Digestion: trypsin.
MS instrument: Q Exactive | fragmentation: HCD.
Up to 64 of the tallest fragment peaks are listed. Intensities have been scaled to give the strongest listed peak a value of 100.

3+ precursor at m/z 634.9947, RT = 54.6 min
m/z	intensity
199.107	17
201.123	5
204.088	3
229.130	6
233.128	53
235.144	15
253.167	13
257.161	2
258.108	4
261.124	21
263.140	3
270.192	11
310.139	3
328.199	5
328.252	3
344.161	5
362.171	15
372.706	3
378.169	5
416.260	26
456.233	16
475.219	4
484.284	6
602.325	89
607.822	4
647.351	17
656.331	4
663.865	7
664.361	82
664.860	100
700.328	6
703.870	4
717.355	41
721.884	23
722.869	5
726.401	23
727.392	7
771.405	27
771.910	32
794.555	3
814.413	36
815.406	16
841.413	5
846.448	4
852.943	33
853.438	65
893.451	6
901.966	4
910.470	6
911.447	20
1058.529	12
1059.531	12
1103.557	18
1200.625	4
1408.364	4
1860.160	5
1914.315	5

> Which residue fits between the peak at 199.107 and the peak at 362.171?
The spacing comes out at 163.064. That corresponds to tyrosine (Y), residue mass 163.063.

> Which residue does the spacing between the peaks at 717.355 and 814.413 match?
Subtraction gives 97.058, which matches the residue mass of proline (P) (97.053).

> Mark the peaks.
199.107 b2+
229.130 y2-NH3+
233.128 PY-CO internal
235.144 YV-CO internal
258.108 GEA internal
261.124 PY internal
263.140 YV internal
270.192 LR internal
310.139 PPN(deam) internal
328.199 y3-NH3+
344.161 b3-H2O+
362.171 b3+
378.169 YVD internal
416.260 y4+
456.233 y9++
475.219 PYVD internal
602.325 y6+
607.822 y11++
664.361 y12++
664.860 y12++ isotope
700.328 y7-NH3+
717.355 y7+
721.884 y13++
771.405 y14++
771.910 y14++ isotope
814.413 y8+
852.943 y15++
853.438 y15++ isotope
893.451 y9-H2O+
911.447 y9+
1058.529 y10+
1059.531 y10+ isotope

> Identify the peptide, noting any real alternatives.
{"TPYVDLRFPPN(deam)GEAVAR": 0.99}